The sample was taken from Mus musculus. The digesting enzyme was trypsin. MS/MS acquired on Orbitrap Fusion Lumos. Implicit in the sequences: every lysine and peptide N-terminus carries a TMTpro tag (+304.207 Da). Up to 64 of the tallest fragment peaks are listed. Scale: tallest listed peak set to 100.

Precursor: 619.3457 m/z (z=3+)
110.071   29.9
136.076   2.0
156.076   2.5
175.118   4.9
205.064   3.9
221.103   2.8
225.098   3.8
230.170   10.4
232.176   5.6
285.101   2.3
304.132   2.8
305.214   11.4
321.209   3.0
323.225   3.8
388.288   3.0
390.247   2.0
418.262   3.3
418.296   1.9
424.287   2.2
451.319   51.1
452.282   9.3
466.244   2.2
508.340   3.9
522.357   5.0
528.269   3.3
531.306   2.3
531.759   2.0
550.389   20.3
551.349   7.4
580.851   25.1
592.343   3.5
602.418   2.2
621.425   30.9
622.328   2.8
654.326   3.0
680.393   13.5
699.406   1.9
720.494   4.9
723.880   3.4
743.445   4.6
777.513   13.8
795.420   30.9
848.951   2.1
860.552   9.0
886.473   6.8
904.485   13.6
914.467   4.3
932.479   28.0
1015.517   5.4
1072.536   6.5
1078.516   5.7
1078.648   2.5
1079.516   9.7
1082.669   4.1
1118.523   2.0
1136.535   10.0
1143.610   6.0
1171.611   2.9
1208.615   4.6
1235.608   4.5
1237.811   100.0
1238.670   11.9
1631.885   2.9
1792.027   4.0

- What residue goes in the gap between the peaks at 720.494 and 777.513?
  The interval measures 57.019 and matches glycine (G), residue mass 57.021.

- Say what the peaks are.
  451.319 → y1
550.389 → y2
621.425 → y3
720.494 → y4
777.513 → y5
531.306 → y7++
452.282 → b1
551.349 → b2
680.393 → b3
795.420 → b4
932.479 → b5
1079.516 → b6
1136.535 → b7
1235.608 → b8
860.552 → y6-CH4SO
914.467 → b5-H2O
1015.517 → b6-CH4SO
1072.536 → b7-CH4SO
1118.523 → b7-H2O
1171.611 → b8-CH4SO
424.287 → a1
904.485 → a5
205.064 → int. M(ox)G
285.101 → int. HM(ox)
304.132 → int. M(ox)GV
110.071 → imm H
305.214 → cleaved tag

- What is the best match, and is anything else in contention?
  FVEN(deam)HM(ox)GVAVK, 99%

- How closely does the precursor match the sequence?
  m/z calculated: 619.3459. Resulting error: -0.3 ppm.